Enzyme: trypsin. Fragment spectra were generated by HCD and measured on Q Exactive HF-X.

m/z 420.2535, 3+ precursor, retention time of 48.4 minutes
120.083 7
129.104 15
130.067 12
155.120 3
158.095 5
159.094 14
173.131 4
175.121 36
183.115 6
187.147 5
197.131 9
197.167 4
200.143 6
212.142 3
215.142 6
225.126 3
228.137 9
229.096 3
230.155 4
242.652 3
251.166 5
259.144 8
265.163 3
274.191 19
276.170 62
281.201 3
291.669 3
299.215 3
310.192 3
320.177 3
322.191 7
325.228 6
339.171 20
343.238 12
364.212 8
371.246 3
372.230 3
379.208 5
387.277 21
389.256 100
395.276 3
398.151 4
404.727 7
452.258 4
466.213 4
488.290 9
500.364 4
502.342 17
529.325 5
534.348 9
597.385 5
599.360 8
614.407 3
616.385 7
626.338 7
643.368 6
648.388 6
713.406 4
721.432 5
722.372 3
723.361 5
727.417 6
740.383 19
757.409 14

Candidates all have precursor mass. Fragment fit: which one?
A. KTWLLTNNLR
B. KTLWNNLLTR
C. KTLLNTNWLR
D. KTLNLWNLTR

It's B: KTLWNNLLTR. The b and y ions that match come to 3 for A, 10 for B, 2 for C and 4 for D.

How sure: high
Peak annotations: y1 at 175.121, y2 at 276.170, y3 at 389.256, y4 at 502.342, y5 at 616.385, b2 at 230.155, b3 at 343.238, b4 at 529.325, b4(2+) at 265.163, b5 at 643.368, b6 at 757.409, b6(2+) at 379.208, y1-NH3 at 158.095, y2-NH3 at 259.144, y3-H2O at 371.246, y3-NH3 at 372.230, y5-NH3 at 599.360, y6-NH3 at 713.406, b2-H2O at 212.142, b3-H2O at 325.228, b5-NH3 at 626.338, b6-NH3 at 740.383, int(TL-CO) at 187.147, int(TL-H2O) at 197.131, int(NL-CO) at 200.143, int(TL) at 215.142, int(NL) at 228.137, int(NN) at 229.096, imm(W) at 159.094